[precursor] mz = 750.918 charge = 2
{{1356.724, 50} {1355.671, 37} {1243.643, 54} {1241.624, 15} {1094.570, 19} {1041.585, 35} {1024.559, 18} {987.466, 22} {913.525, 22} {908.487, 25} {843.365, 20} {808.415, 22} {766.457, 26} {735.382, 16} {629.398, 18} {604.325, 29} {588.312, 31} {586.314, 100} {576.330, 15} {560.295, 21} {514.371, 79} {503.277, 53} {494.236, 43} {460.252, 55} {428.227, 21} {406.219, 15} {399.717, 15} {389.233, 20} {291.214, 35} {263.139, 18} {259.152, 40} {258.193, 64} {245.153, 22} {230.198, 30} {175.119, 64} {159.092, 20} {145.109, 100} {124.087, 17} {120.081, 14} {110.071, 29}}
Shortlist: {"[iTRAQ4plex]-LSDQFHDILIR": "confident, 99%"}
Modified residues: an iTRAQ 4-plex tag on the N-terminus
Elemental formula: C65[13C]3H109N18[15N]O19
Matched intensity: 53%
Protein match: Programmed cell death protein 6 (Pdcd6, P12815)
Residues: 126-136
Species: Mus musculus
Neutral mass: 1499.821 Da
Residues whose order the peaks leave open: S2-D3
Annotation: y1 175.119, y4 514.371, y5 629.398, y6 766.457, y7 913.525, y8 1041.585, y10 1243.643, b1 258.193, b3 460.252, b4 588.312, b5 735.382, b7 987.466, b7++ 494.236, y8-NH3 1024.559, a1 230.198, imm H 110.071, imm F 120.081, whole tag 145.109

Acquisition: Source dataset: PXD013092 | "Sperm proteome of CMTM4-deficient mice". The sample was prepared from Mus musculus. Experimental condition: material: sperm; itraq mix: Cmtm4 knockout and wild type. The enzyme used for digestion was trypsin. The data come from Q Exactive.